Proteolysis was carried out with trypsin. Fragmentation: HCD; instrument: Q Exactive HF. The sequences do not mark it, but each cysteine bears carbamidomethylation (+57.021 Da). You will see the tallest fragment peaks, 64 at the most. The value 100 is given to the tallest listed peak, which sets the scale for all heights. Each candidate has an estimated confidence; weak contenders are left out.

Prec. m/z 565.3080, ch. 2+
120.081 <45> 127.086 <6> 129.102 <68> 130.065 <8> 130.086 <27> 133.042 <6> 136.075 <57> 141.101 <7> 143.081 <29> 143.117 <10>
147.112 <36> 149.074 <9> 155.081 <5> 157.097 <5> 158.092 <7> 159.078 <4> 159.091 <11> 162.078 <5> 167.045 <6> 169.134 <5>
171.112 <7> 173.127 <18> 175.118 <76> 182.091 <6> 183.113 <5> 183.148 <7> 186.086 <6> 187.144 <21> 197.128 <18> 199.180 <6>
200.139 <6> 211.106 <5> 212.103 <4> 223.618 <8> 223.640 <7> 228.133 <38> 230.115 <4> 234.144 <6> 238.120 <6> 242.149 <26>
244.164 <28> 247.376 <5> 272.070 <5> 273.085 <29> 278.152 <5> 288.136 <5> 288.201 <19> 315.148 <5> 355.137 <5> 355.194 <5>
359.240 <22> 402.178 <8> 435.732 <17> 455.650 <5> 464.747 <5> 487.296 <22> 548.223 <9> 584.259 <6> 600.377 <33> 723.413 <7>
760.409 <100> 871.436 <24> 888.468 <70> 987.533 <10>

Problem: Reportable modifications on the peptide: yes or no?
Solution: No, there is none to report.

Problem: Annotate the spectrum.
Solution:
- 133.042: Imm-C(cam)
- 143.081: b2
- 143.117: int(AV-CO)
- 158.092: y1-NH3
- 171.112: int(AV)
- 175.118: y1
- 200.139: int(VQ-CO)
- 228.133: int(VQ)
- 242.149: b3
- 288.201: y2
- 359.240: y3
- 402.178: int(QCL)
- 487.296: y4
- 600.377: y5
- 760.409: y6
- 871.436: y7-NH3
- 888.468: y7
- 987.533: y8

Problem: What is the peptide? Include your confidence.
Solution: AAVQCLQALR (prob. 0.99)

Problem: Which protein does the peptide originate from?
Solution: HEAT repeat-containing protein 1 (Heatr1, G3X9B1), residues 937 to 946.